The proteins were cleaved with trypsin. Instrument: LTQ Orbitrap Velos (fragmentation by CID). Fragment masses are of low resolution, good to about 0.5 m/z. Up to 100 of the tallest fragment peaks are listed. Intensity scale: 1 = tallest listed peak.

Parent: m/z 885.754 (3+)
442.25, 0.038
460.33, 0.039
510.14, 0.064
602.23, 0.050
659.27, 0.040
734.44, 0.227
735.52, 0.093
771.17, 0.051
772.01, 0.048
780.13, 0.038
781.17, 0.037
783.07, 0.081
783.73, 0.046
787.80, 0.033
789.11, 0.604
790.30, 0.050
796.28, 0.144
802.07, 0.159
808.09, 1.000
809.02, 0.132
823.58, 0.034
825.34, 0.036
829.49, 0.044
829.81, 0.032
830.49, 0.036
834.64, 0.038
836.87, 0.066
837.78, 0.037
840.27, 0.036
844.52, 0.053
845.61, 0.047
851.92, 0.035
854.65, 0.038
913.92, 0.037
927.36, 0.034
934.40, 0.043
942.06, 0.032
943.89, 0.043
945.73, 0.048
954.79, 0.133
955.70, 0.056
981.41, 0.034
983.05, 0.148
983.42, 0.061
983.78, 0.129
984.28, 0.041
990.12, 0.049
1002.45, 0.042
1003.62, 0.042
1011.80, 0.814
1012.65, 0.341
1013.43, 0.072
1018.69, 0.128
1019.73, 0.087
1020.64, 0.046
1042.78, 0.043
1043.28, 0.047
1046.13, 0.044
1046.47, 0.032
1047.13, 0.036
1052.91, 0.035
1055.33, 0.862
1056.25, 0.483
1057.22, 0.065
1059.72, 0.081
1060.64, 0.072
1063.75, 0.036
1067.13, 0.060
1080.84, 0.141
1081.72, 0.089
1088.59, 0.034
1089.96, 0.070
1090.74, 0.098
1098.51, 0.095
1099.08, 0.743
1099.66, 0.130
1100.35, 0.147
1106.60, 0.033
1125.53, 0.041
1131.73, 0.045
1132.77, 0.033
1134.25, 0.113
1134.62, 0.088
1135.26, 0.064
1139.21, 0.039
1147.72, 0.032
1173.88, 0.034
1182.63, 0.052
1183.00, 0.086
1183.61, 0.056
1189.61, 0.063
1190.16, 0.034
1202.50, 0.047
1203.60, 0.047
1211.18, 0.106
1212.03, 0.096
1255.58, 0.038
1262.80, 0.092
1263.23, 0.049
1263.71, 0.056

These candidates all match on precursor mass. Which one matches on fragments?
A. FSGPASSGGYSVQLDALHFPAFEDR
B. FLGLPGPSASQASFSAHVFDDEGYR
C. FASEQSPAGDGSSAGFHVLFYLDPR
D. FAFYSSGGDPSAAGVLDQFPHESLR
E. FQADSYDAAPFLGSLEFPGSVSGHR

Option A: FSGPASSGGYSVQLDALHFPAFEDR.

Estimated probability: 99%
Marked peaks: 734.44 is y6, 1018.69 is y8, 954.79 is y16 2+, 983.05 is y17 2+, 1011.80 is y18 2+, 1055.33 is y19 2+, 1098.51 is y20 2+, 1134.25 is y21 2+, 1183.00 is y22 2+, 789.11 is y22 3+, 1211.18 is y23 2+, 808.09 is y23 3+, 460.33 is b5, 735.52 is y6 isotope, 1019.73 is y8 isotope